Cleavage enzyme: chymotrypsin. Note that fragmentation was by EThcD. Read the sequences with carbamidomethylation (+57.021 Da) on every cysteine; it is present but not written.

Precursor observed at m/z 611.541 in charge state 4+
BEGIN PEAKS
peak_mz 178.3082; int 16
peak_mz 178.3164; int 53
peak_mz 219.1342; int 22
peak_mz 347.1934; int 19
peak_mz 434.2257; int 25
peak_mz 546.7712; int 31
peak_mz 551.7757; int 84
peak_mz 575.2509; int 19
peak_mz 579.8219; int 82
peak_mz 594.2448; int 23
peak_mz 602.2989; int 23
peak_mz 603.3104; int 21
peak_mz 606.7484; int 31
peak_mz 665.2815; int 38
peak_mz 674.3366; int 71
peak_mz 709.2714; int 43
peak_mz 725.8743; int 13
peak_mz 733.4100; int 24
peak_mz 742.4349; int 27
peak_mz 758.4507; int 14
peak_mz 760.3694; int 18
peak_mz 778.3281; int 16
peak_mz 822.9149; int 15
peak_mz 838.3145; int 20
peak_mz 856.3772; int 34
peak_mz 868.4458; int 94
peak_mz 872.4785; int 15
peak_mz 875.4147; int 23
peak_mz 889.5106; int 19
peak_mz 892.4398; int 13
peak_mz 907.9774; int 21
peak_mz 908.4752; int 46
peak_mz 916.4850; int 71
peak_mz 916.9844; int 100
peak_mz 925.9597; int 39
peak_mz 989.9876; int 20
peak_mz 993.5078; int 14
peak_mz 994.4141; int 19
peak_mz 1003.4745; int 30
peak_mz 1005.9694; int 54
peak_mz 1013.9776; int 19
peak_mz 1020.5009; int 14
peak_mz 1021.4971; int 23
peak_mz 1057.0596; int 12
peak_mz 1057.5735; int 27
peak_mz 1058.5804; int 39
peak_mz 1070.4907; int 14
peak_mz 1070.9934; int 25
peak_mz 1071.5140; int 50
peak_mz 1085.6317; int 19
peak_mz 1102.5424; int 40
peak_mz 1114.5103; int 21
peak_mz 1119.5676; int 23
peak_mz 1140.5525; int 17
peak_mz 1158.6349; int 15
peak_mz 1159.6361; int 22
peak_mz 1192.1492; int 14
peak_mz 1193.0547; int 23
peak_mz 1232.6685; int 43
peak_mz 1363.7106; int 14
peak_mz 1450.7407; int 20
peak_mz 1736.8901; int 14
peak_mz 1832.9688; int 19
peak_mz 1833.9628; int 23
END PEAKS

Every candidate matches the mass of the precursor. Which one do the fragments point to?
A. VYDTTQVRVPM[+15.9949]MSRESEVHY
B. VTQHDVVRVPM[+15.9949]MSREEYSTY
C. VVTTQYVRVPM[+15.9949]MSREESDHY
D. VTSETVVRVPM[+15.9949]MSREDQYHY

D
b, y, c and z ions matched in the spectrum: 2 for A, 1 for B, 2 for C and 24 for D.

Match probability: 95%
Peak annotations:
868.4458: c15^2+
1005.9694: z16^2+
1071.5140: c18^2+
1232.6685: c11
709.2714: z5
925.9597: c16^2+
856.3772: z13^2+
606.7484: z9^2+
434.2257: c4
1070.9934: z17^2+ iso1
733.4100: c7
594.2448: z4
989.9876: c17^2+
1450.7407: c13
838.3145: z6
1085.6317: c10
1013.9776: y16^2+
994.4141: z7
889.5106: c8
760.3694: c19^3+
778.3281: z12^2+
872.4785: b8
1070.4907: z17^2+
1363.7106: c12
725.8743: c13^2+